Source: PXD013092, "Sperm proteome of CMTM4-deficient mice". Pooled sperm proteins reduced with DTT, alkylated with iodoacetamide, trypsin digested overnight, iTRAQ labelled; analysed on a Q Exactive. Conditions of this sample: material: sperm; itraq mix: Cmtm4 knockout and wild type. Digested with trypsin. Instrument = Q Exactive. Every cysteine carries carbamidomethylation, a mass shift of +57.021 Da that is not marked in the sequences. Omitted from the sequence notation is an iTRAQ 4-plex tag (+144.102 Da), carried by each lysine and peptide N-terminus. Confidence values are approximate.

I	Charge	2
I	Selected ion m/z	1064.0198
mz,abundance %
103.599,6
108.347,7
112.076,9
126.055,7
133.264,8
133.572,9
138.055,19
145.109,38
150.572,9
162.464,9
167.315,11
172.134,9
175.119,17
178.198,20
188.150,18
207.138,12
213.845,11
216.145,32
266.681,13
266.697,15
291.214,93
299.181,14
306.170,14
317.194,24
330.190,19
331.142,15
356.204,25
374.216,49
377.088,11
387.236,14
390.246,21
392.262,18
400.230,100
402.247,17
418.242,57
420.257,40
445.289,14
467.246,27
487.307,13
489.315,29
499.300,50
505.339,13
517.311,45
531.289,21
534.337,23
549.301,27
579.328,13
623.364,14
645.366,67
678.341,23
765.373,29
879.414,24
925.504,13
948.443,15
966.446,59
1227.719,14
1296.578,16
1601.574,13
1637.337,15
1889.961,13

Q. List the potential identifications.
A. ATTVQWCAVSNSEEEK (prob. 99%)

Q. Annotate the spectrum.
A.
ion	m/z
intact tag	145.109
a1	188.150
b1	216.145
y1	291.214
b2-H2O	299.181
b2	317.194
internal CAV	331.142
a3	390.246
b3-H2O	400.230
y2-H2O	402.247
b3	418.242
y2	420.257
a4	489.315
b4-H2O	499.300
b4	517.311
y3-H2O	531.289
y3	549.301
b5	645.366
y4	678.341
y5	765.373
y6	879.414
y7-H2O	948.443
y7	966.446
y10	1296.578